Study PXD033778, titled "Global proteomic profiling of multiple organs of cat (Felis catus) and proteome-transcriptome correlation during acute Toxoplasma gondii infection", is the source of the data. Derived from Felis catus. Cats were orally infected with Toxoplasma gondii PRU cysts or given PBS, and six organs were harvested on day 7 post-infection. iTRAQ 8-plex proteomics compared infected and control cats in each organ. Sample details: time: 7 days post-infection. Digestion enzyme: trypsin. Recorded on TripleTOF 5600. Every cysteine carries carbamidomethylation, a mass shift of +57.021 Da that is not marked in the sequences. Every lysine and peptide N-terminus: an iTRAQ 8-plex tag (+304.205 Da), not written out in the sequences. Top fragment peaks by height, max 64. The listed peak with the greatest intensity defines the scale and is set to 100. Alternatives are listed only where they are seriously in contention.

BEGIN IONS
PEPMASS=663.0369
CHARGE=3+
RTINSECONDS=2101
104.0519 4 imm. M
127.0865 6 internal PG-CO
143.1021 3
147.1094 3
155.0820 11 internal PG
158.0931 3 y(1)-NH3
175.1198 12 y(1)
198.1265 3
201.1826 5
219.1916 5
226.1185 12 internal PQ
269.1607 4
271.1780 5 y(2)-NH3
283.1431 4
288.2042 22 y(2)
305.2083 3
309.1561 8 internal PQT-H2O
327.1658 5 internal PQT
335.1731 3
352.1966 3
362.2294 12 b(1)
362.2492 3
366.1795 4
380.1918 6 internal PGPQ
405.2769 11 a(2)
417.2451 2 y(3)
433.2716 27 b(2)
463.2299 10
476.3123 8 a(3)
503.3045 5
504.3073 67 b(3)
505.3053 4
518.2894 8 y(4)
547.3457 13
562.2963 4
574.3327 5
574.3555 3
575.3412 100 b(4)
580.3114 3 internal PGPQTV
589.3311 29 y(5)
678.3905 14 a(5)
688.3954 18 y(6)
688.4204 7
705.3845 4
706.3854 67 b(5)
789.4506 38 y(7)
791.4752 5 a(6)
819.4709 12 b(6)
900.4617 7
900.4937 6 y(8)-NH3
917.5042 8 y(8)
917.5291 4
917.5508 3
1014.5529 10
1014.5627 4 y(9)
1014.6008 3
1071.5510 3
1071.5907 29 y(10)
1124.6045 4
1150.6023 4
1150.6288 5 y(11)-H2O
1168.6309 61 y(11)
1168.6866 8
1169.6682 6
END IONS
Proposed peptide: GAAAMIPGPQTVATEIR
Probability: 99%
Modifications: only the fixed ones
Elemental formula: C79[13C]7H147N24[15N]O26S
Precursor error: +0.7 ppm
Backbone bonds with an ion: 16 of 16
Protein's organism: Felis catus